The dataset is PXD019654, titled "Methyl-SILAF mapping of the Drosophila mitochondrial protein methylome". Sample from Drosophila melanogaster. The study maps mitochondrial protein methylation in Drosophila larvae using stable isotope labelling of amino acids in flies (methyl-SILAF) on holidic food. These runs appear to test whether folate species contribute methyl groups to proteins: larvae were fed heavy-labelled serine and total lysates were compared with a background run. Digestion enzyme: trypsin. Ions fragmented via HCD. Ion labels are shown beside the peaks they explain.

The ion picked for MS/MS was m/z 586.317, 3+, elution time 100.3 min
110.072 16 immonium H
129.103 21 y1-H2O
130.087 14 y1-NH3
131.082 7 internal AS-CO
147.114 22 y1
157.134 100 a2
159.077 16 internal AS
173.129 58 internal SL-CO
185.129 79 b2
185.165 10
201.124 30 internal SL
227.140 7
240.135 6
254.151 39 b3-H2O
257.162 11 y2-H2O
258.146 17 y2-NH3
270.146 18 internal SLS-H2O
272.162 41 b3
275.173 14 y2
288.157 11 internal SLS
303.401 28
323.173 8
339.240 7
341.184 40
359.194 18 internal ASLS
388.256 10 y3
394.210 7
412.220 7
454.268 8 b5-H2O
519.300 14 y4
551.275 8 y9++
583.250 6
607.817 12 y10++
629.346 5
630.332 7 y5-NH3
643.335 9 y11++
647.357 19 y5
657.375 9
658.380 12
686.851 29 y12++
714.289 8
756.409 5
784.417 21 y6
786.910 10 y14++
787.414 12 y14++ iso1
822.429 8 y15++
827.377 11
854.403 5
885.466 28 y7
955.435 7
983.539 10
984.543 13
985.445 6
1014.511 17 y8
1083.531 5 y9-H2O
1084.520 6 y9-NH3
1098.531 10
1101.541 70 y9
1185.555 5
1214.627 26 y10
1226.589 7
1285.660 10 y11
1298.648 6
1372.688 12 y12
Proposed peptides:
1. IASLSALSETHQMLQK [99%]
Modified residues: none | Formula: C75H129N21O25S | Share of listed intensity explained: 78% | Bond coverage: 15 of 15 | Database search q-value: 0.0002 | Taxon: Drosophila melanogaster | Precursor neutral mass: 1755.929 Da